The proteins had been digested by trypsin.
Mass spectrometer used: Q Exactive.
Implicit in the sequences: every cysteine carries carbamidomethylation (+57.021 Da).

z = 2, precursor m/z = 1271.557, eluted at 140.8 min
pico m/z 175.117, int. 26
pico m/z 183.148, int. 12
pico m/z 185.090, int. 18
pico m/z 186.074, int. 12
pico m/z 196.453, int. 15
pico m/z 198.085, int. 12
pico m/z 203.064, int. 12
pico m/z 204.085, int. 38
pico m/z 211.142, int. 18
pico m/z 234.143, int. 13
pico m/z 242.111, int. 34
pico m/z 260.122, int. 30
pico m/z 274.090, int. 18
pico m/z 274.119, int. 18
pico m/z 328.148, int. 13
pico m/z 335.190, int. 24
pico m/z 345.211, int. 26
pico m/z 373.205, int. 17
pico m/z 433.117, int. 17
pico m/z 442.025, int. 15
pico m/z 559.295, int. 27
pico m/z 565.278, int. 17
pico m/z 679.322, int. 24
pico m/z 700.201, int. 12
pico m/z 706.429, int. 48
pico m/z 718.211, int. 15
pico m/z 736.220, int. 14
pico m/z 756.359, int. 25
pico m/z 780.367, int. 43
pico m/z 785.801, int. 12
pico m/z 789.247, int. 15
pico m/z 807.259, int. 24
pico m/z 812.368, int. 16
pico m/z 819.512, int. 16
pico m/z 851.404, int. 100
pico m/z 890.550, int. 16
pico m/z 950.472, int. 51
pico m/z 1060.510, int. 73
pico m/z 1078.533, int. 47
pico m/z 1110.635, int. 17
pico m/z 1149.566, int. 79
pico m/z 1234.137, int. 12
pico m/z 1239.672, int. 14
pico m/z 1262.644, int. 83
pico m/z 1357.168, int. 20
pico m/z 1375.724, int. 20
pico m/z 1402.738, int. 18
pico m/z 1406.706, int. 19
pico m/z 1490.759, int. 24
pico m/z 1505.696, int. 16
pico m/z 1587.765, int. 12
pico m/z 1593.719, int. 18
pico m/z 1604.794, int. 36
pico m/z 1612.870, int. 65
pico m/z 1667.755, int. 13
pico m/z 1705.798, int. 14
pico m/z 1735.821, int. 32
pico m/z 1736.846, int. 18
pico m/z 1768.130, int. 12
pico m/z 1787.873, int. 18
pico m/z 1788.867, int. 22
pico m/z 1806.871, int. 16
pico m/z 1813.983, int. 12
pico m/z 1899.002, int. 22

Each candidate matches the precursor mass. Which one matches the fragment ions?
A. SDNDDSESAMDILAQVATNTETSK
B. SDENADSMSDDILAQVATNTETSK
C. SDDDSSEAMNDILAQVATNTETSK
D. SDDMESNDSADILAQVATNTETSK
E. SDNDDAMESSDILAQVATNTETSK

C: SDDDSSEAMNDILAQVATNTETSK. Matched b and y ion counts: 13 for A, 13 for B, 18 for C, 13 for D and 13 for E.

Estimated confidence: 99%
Fragment ions: 203.064 (b2), 234.143 (y2), 335.190 (y3), 433.117 (b4), 565.278 (y5), 679.322 (y6), 718.211 (b7-H2O), 736.220 (b7), 780.367 (y7), 789.247 (b8-H2O), 807.259 (b8), 851.404 (y8), 950.472 (y9), 1060.510 (y10-H2O), 1078.533 (y10), 1149.566 (y11), 1262.644 (y12), 1375.724 (y13), 1490.759 (y14), 1587.765 (y15-NH3), 1604.794 (y15), 1788.867 (y17-H2O), 1806.871 (y17)